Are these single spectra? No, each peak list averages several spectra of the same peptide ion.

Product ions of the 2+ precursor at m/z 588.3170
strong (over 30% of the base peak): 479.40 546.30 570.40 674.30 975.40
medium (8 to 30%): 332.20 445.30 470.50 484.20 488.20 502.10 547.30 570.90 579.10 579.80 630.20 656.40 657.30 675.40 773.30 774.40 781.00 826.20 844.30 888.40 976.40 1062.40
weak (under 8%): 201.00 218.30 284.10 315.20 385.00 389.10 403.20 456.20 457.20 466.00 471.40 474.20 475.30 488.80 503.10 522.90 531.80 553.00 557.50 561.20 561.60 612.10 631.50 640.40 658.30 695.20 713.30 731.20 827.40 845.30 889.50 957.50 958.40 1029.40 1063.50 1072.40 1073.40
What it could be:
1) LSSDVQTLNAK - confident
Formula: C49H86N14O19 | Calculated mass: 1174.6194 Da | Matched intensity: 66% | Backbone bonds with an ion: 9 of 10 | Taxon: Escherichia coli | Stretches of unproven order: N9-A10
Interpreted peaks:
332.20 → y(3)
385.00 → b(4)-H2O
403.20 → b(4)
445.30 → y(4)
474.20 → a(5)
479.40 → y(9)-H2O²⁺
484.20 → b(5)-H2O
488.20 → y(9)²⁺
502.10 → b(5)
503.10 → b(5)+i
531.80 → y(10)²⁺
546.30 → y(5)
547.30 → y(5)+i
579.10 → prec-H2O²⁺
612.10 → b(6)-H2O
630.20 → b(6)
657.30 → y(6)-NH3
658.30 → y(6)-NH3+i
674.30 → y(6)
675.40 → y(6)+i
713.30 → b(7)-H2O
731.20 → b(7)
773.30 → y(7)
774.40 → y(7)+i
844.30 → b(8)
845.30 → b(8)+i
888.40 → y(8)
889.50 → y(8)+i
975.40 → y(9)
976.40 → y(9)+i
1029.40 → b(10)
1062.40 → y(10)
1063.50 → y(10)+i

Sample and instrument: Origin (species): Escherichia coli. Precursors were fragmented using CID. Fragments were measured at unit resolution, so match them within 0.5 m/z.